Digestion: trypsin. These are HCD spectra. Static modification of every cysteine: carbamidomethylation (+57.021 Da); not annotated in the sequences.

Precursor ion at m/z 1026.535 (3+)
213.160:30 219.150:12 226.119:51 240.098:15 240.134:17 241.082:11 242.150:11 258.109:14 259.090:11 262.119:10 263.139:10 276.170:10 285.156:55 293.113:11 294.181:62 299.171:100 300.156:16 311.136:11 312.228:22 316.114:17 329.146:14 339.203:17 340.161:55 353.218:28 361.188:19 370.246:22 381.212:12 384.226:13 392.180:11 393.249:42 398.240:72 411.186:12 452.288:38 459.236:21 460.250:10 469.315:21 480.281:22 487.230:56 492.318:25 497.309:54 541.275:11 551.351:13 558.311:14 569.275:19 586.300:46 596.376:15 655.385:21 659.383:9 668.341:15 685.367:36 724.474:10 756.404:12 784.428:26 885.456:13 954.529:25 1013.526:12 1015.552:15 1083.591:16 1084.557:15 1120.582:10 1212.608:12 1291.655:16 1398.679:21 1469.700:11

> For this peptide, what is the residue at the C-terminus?
Lysine, symbol K.

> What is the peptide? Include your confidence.
- GQLVVVPQNFVVAEQAGEEEGLEYVVFK (confident)

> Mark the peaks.
240.098	AGE-H2O internal
258.109	AGE internal
276.170	y2-H2O
294.181	y2
299.171	b3
300.156	VAE internal
311.136	AEQ-H2O internal
312.228	LVV internal
316.114	GEE internal
329.146	AEQ internal
340.161	PQN internal
361.188	NFV internal
370.246	a4
381.212	b4-NH3
392.180	EYV internal
393.249	y3
398.240	b4
469.315	a5
480.281	b5-NH3
487.230	PQNF internal
492.318	y4
497.309	b5
586.300	PQNFV internal
596.376	b6
655.385	y5
685.367	PQNFVV internal
784.428	y6
954.529	y8
1212.608	y10
1398.679	y12

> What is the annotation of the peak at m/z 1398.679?
The peak at m/z 1398.679 is the ion y12, which here means the last 12 residues (GEEEGLEYVVFK), charge 1+.